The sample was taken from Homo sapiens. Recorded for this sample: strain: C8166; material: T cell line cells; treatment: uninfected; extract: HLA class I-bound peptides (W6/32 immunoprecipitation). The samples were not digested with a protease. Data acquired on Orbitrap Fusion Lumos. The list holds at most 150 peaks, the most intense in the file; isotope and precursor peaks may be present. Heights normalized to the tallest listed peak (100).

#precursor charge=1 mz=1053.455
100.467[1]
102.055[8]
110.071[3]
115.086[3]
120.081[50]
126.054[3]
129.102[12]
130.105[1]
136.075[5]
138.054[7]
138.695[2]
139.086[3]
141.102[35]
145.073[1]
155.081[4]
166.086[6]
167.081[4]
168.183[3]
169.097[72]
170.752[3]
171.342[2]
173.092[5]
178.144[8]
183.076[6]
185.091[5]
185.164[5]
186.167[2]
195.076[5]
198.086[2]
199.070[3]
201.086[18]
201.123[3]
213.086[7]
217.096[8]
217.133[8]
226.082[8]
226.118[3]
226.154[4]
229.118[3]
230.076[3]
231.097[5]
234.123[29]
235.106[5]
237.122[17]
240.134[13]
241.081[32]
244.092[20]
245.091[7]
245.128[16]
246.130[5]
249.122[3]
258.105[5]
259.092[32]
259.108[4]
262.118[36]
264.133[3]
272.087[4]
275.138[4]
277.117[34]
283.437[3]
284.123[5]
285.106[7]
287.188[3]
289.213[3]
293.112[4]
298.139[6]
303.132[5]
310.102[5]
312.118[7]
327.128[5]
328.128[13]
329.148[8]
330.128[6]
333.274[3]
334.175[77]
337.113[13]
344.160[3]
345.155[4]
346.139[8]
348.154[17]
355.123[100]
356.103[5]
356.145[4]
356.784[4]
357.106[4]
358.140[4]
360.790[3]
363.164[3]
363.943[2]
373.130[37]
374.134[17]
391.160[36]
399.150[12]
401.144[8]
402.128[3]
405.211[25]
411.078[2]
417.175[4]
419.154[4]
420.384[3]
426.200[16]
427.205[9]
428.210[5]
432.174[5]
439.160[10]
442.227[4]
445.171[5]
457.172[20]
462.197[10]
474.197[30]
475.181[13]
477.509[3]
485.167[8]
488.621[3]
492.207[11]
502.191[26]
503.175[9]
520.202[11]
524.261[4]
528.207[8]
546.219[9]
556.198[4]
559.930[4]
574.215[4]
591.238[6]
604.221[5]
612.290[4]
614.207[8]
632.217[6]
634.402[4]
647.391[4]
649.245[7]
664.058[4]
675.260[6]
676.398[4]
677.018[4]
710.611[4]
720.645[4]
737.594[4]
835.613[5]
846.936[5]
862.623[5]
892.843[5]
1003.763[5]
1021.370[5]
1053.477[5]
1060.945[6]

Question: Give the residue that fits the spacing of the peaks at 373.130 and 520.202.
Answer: gap=147.072; residue=phenylalanine (F); residue mass=147.068

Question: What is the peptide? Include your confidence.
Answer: EENFEAPAF [0.99]

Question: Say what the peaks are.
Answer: 166.086 [y1], 237.122 [y2], 334.175 [y3], 405.211 [y4], 259.092 [b2], 373.130 [b3], 520.202 [b4], 649.245 [b5], 502.191 [b4-H2O], 503.175 [b4-NH3], 632.217 [b5-NH3], 102.055 [a1], 231.097 [a2], 492.207 [a4], 240.134 [int. APA], 298.139 [int. EAP], 348.154 [int. FEA], 391.160 [int. ENF], 462.197 [int. NFEA], 120.081 [Imm-F], 374.134 [b3 13C]